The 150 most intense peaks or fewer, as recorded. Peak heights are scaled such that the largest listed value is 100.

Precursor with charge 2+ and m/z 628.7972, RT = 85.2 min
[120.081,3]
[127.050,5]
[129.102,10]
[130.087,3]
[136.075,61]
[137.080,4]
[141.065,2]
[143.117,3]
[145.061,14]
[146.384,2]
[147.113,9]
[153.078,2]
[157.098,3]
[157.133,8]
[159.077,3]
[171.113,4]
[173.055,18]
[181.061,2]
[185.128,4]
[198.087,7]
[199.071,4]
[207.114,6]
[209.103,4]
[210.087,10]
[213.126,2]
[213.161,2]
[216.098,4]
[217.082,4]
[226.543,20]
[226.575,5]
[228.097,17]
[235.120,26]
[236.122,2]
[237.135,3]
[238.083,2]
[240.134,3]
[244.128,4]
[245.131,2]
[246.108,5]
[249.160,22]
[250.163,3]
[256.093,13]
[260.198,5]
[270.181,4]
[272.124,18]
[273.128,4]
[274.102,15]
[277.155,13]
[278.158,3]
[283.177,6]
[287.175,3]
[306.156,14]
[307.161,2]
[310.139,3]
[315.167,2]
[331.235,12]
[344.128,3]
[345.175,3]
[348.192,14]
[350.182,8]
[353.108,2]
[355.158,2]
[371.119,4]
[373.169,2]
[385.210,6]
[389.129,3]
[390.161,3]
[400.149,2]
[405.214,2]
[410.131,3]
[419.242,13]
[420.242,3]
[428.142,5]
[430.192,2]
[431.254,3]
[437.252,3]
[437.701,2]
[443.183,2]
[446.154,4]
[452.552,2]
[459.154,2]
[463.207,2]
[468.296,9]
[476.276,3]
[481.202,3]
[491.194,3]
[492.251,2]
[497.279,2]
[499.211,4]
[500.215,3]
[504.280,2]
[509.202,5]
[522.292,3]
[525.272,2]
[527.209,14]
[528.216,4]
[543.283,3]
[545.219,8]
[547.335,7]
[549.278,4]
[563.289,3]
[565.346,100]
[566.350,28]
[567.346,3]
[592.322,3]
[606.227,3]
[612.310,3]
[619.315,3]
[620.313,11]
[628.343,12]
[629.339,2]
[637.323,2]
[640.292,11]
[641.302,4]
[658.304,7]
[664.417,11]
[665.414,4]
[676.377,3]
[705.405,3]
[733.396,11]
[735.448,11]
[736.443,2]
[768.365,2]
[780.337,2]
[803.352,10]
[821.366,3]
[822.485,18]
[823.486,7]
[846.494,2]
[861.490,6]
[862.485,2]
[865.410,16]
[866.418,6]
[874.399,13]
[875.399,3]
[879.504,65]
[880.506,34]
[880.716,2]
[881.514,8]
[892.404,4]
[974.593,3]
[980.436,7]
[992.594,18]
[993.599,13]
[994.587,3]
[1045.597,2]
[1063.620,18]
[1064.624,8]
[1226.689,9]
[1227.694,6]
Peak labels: 120.08 imm. F, 129.10 y(1)-H2O, 130.09 y(1)-NH3, 136.08 imm. Y, 137.08 imm. Y M+1, 147.11 y(1), 244.13 y(2)-H2O, 249.16 a(2), 250.16 a(2) M+1, 277.16 b(2), 278.16 b(2) M+1, 504.28 y(4)-H2O, 522.29 y(4), 619.32 y(5)-H2O, 637.32 y(5), 768.37 y(6), 865.41 y(7), 866.42 y(7) M+1, 980.44 y(8)
Potential peptides:
1. IYDPMDFIDK (moderate)
Neutral mass: 1255.580 Da

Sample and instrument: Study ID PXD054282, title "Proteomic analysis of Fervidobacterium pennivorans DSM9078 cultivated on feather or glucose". The sample was obtained from Fervidobacterium pennivorans DSM 9078. The sample: strain: DSM 9078; genome: CP003260. Digestion was done with trypsin. Measured on Orbitrap Exploris 480.